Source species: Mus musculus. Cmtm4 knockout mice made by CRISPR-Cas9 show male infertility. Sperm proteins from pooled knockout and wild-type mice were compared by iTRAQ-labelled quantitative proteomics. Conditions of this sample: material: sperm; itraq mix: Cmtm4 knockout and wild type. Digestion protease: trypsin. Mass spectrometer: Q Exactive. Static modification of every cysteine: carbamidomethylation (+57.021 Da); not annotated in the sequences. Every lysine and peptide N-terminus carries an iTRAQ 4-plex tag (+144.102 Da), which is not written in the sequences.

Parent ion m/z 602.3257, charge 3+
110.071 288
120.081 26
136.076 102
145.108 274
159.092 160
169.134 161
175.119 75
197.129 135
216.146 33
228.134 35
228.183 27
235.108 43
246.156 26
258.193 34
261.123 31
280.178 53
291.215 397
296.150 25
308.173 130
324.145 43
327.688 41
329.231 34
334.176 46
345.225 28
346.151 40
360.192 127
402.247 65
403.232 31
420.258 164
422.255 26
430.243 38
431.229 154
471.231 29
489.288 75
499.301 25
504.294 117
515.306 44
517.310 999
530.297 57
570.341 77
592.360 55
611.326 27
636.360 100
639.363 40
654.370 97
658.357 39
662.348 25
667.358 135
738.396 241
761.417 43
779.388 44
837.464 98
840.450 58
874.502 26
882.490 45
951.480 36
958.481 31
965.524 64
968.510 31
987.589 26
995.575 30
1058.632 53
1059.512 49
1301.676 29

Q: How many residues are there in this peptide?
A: A total of 12 residues.

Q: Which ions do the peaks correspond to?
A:
291.215,y1 +K
420.258,y2 +E
517.310,y3 +P
654.370,y4 +H
327.688,y4(2+)
840.450,y5 +W
968.510,y6 +Q
1301.676,y9 +YAV
308.173,b1 +Y
504.294,b3 +PV
667.358,b4 +Y
738.396,b5 +A
837.464,b6 +V
965.524,b7 +Q
402.247,y2-H2O
403.232,y2-NH3
499.301,y3-H2O
636.360,y4-H2O
951.480,y6-NH3
280.178,a1
639.363,a4
169.134,internal PV-CO
197.129,internal PV
228.134,internal VQ
235.108,internal YA
296.150,internal WH-CO
324.145,internal WH
334.176,internal VYA
360.192,internal PVY
431.229,internal PVYA
530.297,internal PVYAV
658.357,internal PVYAVQ
110.071,imm. H
136.076,imm. Y
159.092,imm. W
145.108,whole tag

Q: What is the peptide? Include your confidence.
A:
- YPVYAVQWHPEK (confident)

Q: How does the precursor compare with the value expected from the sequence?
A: theoretical_mz=602.3257; error=+0.1 ppm.

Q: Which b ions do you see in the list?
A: b1, b3, b4, b5, b6 and b7.

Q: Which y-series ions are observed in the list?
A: y1, y2, y3, y4, y5, y6 and y9.

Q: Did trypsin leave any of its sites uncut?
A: None present.